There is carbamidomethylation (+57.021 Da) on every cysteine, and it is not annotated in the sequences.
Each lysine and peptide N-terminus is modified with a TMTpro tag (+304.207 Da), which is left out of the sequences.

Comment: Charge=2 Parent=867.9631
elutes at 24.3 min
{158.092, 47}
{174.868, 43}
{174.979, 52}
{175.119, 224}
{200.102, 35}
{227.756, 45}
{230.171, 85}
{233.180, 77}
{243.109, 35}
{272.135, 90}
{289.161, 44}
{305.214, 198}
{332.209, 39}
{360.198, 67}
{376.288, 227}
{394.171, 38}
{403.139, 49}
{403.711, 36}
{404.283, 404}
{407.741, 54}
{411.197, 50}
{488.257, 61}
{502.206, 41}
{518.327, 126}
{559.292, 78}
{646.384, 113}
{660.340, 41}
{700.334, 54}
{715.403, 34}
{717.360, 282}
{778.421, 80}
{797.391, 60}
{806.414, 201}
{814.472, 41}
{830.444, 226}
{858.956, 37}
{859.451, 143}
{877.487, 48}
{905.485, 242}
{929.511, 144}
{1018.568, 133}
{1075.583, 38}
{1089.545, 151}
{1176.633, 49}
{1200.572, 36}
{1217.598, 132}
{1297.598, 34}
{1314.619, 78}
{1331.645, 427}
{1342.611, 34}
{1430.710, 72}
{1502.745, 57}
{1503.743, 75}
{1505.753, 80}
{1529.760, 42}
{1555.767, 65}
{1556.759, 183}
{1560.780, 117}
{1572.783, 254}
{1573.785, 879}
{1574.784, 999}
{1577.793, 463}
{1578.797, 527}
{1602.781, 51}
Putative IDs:
1. VNQCVIGTAQANR - 99%
Modifications: only the fixed ones
Elemental formula: C65[13C]7H124N22[15N]2O23S
Precursor error: -2.9 ppm
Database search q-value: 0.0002
Protein match: Kinesin-like protein KIFC1 (KIFC1, Q9BW19)
Protein positions: 660-672
Species: Homo sapiens
Observed mass: 1733.912 Da
Order not shown by the fragments: none
Fragment matches:
m/z 1331.645: y12
m/z 404.283: b1
m/z 717.360: y7
m/z 905.485: b5
m/z 376.288: a1
m/z 830.444: y8
m/z 175.119: y1
m/z 806.414: b4
m/z 305.214: intact tag
m/z 1089.545: y10
m/z 929.511: y9
m/z 859.451: prec-NH3²⁺
m/z 1018.568: b6
m/z 1217.598: y11
m/z 518.327: b2
m/z 646.384: b3
m/z 272.135: y2-NH3
m/z 778.421: a4
m/z 1314.619: y12-NH3
m/z 559.292: y5
m/z 360.198: y3
m/z 488.257: y4
m/z 700.334: y7-NH3
m/z 1176.633: b8
m/z 403.139: internal NQC
m/z 877.487: a5
m/z 158.092: y1-NH3
m/z 289.161: y2
m/z 502.206: internal NQCV
m/z 660.340: y6
m/z 1075.583: b7
m/z 858.956: prec-H2O²⁺
m/z 1200.572: y11-NH3
m/z 200.102: internal AQ
m/z 243.109: internal NQ

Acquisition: Organism(s): Homo sapiens. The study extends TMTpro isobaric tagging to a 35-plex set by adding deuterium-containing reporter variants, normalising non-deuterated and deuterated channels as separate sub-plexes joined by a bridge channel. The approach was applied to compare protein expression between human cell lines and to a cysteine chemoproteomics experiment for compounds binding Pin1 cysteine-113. Sample conditions: material: cells. Proteolysis: trypsin. The spectra were recorded with HCD fragmentation.